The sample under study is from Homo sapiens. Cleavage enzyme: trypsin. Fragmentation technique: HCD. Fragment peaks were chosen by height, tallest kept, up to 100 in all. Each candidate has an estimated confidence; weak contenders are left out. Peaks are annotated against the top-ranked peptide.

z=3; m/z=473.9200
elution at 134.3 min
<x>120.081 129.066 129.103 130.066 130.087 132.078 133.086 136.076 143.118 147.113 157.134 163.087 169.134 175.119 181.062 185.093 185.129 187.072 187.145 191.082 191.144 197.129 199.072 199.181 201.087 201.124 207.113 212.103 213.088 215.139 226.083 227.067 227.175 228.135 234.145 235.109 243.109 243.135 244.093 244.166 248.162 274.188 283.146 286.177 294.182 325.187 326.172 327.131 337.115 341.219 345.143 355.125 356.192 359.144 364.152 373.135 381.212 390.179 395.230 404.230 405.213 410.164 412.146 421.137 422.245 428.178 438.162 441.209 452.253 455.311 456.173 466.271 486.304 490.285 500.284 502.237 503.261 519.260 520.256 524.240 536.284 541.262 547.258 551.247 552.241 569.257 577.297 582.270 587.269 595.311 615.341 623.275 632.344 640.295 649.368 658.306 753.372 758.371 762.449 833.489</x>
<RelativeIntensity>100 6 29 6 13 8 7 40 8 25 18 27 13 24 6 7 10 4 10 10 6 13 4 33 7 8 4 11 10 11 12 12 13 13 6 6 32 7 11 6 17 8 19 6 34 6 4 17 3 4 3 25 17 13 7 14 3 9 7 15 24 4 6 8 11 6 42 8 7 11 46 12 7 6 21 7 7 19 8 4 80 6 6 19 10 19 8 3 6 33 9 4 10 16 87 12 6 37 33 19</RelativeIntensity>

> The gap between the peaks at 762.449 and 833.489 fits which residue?
Observed 71.040, residue mass 71.037, matched to alanine (A).

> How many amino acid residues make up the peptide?
Residue count: 12.

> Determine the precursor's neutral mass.
Neutral mass: 1418.738 Da; formula: (m/z − 1.00728) × 3.

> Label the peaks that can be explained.
120.081  F immonium
649.368  y5+
536.284  y4+
456.173  b4-H2O+
294.182  y2+
199.181  LL-CO internal
762.449  y6+
243.109  NQ internal
129.103  y1-H2O+
355.125  b3-H2O+
147.113  y1+
405.213  y3-NH3+
833.489  y7+
519.260  y4-NH3+
569.257  b5-H2O+
157.134  LA-CO internal
356.192  LNQ internal
640.295  b6-H2O+
404.230  y3-H2O+
373.135  b3+
228.135  LN internal
197.129  TL-H2O internal
227.175  LL internal
130.087  y1-NH3+
227.067  b2-H2O+
658.306  b6+
422.245  y3+
244.093  DQ internal
215.139  TL internal
187.145  TL-CO internal
632.344  y5-NH3+
185.129  LA internal
390.179  NQF internal
503.261  LNQF internal
286.177  TLA internal
587.269  b5+
753.372  b7-H2O+
325.187  y5++
341.219  LLN internal
345.143  a3+

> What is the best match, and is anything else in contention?
EDQTLALLNQFK
Assignment confidence: 99%
Other contenders: nothing close

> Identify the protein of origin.
Spliceosome-associated protein CWC27 homolog (CWC27, Q6UX04), residues 382 to 393.

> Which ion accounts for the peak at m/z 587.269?
m/z 587.269 represents b5+, namely the first 5 residues (EDQTL), charge 1+.

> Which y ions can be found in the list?
y1, y2, y3, y4, y5, y6 and y7.

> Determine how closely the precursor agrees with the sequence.
The deviation from the calculated m/z of 473.9208 is -1.7 ppm.